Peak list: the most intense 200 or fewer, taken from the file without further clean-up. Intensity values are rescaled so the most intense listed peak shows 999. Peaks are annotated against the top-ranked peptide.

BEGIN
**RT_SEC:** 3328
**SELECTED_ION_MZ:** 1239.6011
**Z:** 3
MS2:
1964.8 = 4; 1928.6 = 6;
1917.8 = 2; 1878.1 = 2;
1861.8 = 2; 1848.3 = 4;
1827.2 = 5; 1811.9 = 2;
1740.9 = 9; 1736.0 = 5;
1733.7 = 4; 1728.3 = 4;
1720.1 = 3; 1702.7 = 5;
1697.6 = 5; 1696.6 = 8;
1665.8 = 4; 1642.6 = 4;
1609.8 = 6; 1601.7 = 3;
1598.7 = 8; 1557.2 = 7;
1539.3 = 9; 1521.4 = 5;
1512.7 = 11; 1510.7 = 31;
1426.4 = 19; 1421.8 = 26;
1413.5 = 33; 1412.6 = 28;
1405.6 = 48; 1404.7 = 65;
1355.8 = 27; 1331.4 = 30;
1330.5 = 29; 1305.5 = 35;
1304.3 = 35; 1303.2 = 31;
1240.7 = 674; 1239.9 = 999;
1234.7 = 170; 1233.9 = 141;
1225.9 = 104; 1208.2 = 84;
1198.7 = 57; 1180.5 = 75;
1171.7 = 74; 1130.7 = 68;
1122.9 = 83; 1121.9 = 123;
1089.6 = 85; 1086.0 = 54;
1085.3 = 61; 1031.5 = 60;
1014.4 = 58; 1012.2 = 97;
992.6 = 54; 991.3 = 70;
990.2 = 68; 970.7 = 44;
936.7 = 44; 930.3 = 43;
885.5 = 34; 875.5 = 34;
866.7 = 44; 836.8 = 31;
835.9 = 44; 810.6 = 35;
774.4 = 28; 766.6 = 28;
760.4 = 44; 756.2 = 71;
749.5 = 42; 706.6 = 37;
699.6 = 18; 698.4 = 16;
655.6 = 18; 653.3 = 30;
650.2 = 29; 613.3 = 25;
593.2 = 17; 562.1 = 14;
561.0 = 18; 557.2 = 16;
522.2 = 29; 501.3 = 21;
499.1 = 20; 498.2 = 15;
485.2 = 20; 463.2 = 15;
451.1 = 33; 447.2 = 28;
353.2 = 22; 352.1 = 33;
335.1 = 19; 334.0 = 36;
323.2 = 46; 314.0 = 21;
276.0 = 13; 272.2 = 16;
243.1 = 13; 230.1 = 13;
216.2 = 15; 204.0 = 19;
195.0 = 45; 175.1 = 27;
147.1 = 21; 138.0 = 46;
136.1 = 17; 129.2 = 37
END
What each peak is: y1-H2O+ = 129.2 | y1+ = 147.1 | b2+ = 195.0 | y2-H2O+ = 230.1 | b3+ = 323.2 | b4+ = 451.1 | y4+ = 463.2 | b5+ = 522.2 | b6+ = 650.2 | y17++ = 810.6 | b24+++ = 875.5 | b17++ = 936.7 | y21++ = 1031.5 | y32+++ = 1089.6 | b11-NH3+ = 1180.5 | precursor-H2O+++ = 1233.9 | y15+ = 1404.7 | y15+ 13C = 1405.6 | b13+ = 1413.5 | y28++ = 1426.4 | b30-H2O++ = 1512.7 | y31++ = 1598.7
Interpretation: GHQQAQDTSMISEQDSQLLSKPLTCGGGSGIVQSTK (99%)
Mods: none | Formula: C152H254N46O58S2 | Monoisotopic mass: 3715.7782 Da | Share of listed intensity explained: 18% | Backbone bonds with an ion: 14 of 35 | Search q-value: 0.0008 | Species: Mus musculus | Residues whose order the peaks leave open: G1-H2, D7-T8, S9-E13, Q14-D15, S16-Q17, S20-K21, P22-T24, C25-V32, Q33-T35

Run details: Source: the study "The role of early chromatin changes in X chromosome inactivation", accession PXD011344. The sample originates from Mus musculus. Conditions of this sample: strain: TX1072 female embryonic stem cell line or derived clone; material: embryonic stem cell nuclear extract; extract: anti-FLAG immunoprecipitation, on-bead digest. The proteins were cleaved with trypsin. Instrument and fragmentation method: Orbitrap Fusion, HCD. Fragment m/z values are accurate only to about 0.5.